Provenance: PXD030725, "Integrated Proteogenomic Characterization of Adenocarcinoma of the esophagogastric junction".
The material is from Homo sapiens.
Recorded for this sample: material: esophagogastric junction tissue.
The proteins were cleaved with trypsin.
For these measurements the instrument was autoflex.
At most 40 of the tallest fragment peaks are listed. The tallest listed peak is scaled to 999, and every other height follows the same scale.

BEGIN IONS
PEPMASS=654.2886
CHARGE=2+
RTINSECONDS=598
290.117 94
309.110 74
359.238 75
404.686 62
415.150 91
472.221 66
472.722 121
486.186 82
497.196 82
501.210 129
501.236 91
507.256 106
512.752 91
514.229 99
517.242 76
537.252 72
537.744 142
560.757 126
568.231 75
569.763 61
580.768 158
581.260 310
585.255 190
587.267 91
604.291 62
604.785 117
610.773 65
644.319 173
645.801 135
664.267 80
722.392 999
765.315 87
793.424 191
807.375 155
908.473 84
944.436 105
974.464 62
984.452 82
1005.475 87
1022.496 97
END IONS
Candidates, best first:
#1 FSEHYHSLC[Carbamidomethyl]K: high
Mass error: -10.6 ppm; Backbone bonds with an ion: 7 of 9; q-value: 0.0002; From protein: DNA mismatch repair protein Msh3 (MSH3, P20585); Residues: 814-823; Neutral mass: 1306.563 Da; Order not fixed by the main ion series: S7-L8, C9-K10
Interpreted peaks: 644.319 is y5 | 580.768 is y9++ | 807.375 is y6 | 501.210 is b4 | 472.722 is y7++ | 507.256 is y4 | 944.436 is y7 | 290.117 is y2-NH3 | 501.236 is b8++ | 664.267 is b5 | 537.252 is y8++